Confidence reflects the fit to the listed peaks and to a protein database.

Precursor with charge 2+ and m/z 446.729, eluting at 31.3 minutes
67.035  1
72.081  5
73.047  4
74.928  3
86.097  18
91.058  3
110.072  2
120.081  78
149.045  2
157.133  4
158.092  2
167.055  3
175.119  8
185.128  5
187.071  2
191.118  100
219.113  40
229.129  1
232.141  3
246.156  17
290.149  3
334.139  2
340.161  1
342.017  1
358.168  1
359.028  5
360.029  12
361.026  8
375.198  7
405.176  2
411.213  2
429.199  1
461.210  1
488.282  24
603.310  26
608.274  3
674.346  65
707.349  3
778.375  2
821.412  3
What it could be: {"AFADIEAR": "99%"}
Chemical formula: C39H61N11O13
Share of listed intensity explained: 85%
Backbone bonds with an ion: 7 of 7
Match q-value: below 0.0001
Neutral mass: 891.443 Da
Residues the ladder does not order: none
Ions assigned: 86.097 (imm L/I), 120.081 (imm F), 158.092 (y1-NH3), 175.119 (y1), 187.071 (internal AD), 191.118 (a2), 219.113 (b2), 229.129 (y2-NH3), 246.156 (y2), 290.149 (b3), 334.139 (internal FAD), 358.168 (y3-NH3), 375.198 (y3), 405.176 (b4), 411.213 (y7++), 429.199 (internal ADIE), 488.282 (y4), 603.310 (y5), 674.346 (y6), 821.412 (y7)

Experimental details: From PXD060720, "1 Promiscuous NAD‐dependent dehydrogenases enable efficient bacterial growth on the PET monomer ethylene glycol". The sample derives from Paracoccus denitrificans SD1. The sample: material: cells. The peptides result from digestion with trypsin. For these measurements the instrument was Orbitrap Exploris 480 and fragmentation was done by HCD.